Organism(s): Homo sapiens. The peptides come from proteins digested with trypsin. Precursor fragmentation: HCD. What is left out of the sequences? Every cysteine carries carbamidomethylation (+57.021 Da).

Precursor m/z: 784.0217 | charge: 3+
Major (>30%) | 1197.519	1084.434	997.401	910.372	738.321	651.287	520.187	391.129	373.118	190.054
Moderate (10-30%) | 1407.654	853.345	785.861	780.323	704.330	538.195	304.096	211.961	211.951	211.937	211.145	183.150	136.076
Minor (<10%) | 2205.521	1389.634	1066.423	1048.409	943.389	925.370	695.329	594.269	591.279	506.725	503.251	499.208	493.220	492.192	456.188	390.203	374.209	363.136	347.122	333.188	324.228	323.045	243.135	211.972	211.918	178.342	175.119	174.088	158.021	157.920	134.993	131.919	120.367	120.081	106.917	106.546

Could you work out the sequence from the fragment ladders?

The precursor appears at m/z 784.0217 with charge 3+; its neutral mass is 2349.043 Da.

y series read C-terminus first; origin at water plus a proton (19.018):
y1 175.119: +156.101 = R
y3 333.188: +158.069 = tentatively A + S, or G + T, order unknown
y4 493.220: +160.032 = C(+57.02)
y5 594.269: +101.049 = T
y7 738.321: +144.052 = tentatively G + S, order unknown
y8 853.345: +115.024 = D
y9 910.372: +57.027 = G
y10 997.401: +87.029 = S
y11 1084.434: +87.033 = S
y12 1197.519: +113.085 = L/I
y14 1407.654: +210.135 = tentatively L/I + P, order unknown
How far from the last y ion to MH+? 942.40 = a stretch of undetermined residues

b series, reading in from the N-terminus, initial value a proton (1.007):
b1 190.054: +189.047 = M(+15.99) with the terminal +42.01
b2 304.096: +114.042 = N
b3 391.129: +87.033 = S
b4 538.195: +147.066 = F
b5 651.287: +113.092 = L/I
b6 780.323: +129.036 = E
b7 943.389: +163.066 = Y

The steps fix [Acetyl]-M[Oxidation]NSFLEY(210.135 Da)LSSGD(144.052 Da)TC(158.069 Da)R, where a mass stands for residues that they leave open. L is written for L/I.

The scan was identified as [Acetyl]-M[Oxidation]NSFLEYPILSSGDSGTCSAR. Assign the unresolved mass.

210.135 Da is PI, whose residues add up to 210.137.
144.052 Da is SG, whose residues add up to 144.053.
158.069 Da is SA, whose residues add up to 158.069.
Calculated mass 2349.025 Da; observed 2349.043 Da.

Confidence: confident, 99%
Fragment annotation: imm(F) 120.081, imm(Y) 136.076, y1 175.119, internal-PI-CO 183.150, b1 190.054, internal-PI 211.145, internal-LE 243.135, b2 304.096, internal-PIL 324.228, y3 333.188, internal-SSGD 347.122, a3 363.136, b3-H2O 373.118, internal-YPI 374.209, internal-FLE 390.203, b3 391.129, y4 493.220, y10++ 499.208, internal-LEYP 503.251, b4-H2O 520.187, b4 538.195, y5 594.269, b5 651.287, y14-H2O++ 695.329, y14++ 704.330, y7 738.321, b6 780.323, y15++ 785.861, y8 853.345, y9 910.372, b7-H2O 925.370, b7 943.389, y10 997.401, y11-H2O 1066.423, y11 1084.434, y12 1197.519, y14-H2O 1389.634, y14 1407.654